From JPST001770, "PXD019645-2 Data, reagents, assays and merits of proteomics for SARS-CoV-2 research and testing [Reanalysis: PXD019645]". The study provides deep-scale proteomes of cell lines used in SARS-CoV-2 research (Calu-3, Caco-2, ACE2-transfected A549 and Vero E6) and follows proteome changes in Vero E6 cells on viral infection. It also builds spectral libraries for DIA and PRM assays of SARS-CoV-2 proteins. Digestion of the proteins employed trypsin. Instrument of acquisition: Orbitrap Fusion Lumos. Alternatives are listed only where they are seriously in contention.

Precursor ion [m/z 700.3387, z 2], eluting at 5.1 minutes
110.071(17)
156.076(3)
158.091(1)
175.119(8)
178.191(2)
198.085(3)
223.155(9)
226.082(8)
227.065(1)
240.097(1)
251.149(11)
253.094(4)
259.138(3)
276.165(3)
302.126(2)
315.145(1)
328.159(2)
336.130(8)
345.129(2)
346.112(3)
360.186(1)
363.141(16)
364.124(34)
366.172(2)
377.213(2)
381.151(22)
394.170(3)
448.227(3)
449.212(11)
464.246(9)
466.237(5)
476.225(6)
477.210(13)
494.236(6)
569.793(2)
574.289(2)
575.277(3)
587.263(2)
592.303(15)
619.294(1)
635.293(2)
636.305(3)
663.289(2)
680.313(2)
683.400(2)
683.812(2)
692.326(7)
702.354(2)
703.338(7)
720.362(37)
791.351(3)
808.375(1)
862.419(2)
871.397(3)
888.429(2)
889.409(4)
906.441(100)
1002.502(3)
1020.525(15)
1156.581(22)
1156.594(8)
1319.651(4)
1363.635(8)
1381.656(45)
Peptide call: QDHLWQQSTTR
Reliability: very high
Theoretical neutral mass: 1398.6640 Da | Share of listed intensity explained: 73% | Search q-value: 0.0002 | Observed mass: 1398.663 Da | Order not fixed by the main ion series: none
Annotation:
110.071(17) "immonium H"
156.076(3) "?"
158.091(1) "y1-NH3"
175.119(8) "y1"
178.191(2) "?"
198.085(3) "?"
223.155(9) "HL-CO internal"
226.082(8) "b2-H2O"
227.065(1) "b2-NH3"
240.097(1) "?"
251.149(11) "HL internal"
253.094(4) "DH internal"
259.138(3) "y2-NH3"
276.165(3) "y2"
302.126(2) "?"
315.145(1) "WQ internal"
328.159(2) "?"
336.130(8) "?"
345.129(2) "?"
346.112(3) "?"
360.186(1) "y3-NH3"
363.141(16) "b3-H2O"
364.124(34) "b3-NH3"
366.172(2) "?"
377.213(2) "y3"
381.151(22) "b3"
394.170(3) "?"
448.227(3) "?"
449.212(11) "?"
464.246(9) "y4"
466.237(5) "a4"
476.225(6) "b4-H2O"
477.210(13) "b4-NH3"
494.236(6) "b4"
569.793(2) "y9-H2O²⁺"
574.289(2) "y5-H2O"
575.277(3) "y5-NH3"
587.263(2) "?"
592.303(15) "y5"
619.294(1) "?"
635.293(2) "?"
636.305(3) "y10²⁺"
663.289(2) "b5-NH3"
680.313(2) "b5"
683.400(2) "?"
683.812(2) "?"
692.326(7) "?"
702.354(2) "y6-H2O"
703.338(7) "y6-NH3"
720.362(37) "y6"
791.351(3) "b6-NH3"
808.375(1) "b6"
862.419(2) "?"
871.397(3) "?"
888.429(2) "y7-H2O"
889.409(4) "y7-NH3"
906.441(100) "y7"
1002.502(3) "y8-NH3"
1020.525(15) "?"
1156.581(22) "y9"
1156.594(8) "?"
1319.651(4) "?"
1363.635(8) "?"
1381.656(45) "?"